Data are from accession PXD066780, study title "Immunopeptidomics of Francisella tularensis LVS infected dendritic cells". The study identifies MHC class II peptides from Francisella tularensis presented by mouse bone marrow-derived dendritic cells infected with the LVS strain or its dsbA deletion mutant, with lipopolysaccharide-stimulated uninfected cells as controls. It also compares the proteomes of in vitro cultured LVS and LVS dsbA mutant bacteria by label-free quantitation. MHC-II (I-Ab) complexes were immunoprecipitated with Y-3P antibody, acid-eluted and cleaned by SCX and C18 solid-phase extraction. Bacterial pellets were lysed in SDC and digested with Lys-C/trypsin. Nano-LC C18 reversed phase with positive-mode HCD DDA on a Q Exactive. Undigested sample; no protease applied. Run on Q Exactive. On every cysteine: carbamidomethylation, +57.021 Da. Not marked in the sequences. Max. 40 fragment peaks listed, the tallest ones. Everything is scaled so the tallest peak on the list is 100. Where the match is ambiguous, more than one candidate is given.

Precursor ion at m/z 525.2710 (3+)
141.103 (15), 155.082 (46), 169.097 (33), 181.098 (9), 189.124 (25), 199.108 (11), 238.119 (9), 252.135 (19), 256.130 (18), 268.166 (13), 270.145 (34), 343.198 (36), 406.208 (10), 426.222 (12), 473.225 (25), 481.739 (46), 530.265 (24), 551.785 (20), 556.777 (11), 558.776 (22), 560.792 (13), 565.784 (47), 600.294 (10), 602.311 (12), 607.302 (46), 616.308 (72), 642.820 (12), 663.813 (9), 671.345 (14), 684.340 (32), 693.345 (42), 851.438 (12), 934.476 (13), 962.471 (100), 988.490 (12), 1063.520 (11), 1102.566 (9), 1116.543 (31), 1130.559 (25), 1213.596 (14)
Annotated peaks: 141.103 is int PA-CO; 155.082 is int PG; 169.097 is int PA; 181.098 is int TP-H2O; 189.124 is y2+; 199.108 is int TP; 238.119 is int TPG-H2O; 252.135 is int PAT-H2O; 256.130 is int TPG; 268.166 is int PGL; 270.145 is int PAT; 343.198 is y4+; 473.225 is b7-NH3++; 481.739 is b7++; 530.265 is b8++; 556.777 is b9-H2O++; 565.784 is b9++; 607.302 is b10-H2O++; 616.308 is b10++; 671.345 is b5+; 684.340 is b12-H2O++; 693.345 is b12++; 934.476 is a7+; 962.471 is b7+; 1102.566 is a9+; 1130.559 is b9+; 1213.596 is b10-H2O+
Best hit: KQREEYQPATPGLG - very likely, 90%
Chemical formula: C68H108N20O23 | Monoisotopic mass: 1572.7896 Da | Precursor error: +1.0 ppm | Bond coverage: 6 of 13 | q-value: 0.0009 | Protein: Transmembrane emp24 domain-containing protein 9 (Tmed9, Q99KF1) | Position in protein: 71-84 | Organism: Mus musculus | Precursor neutral mass: 1572.791 Da | Order not shown by the fragments: K1-E5, Y6-Q7, P11-G12, L13-G14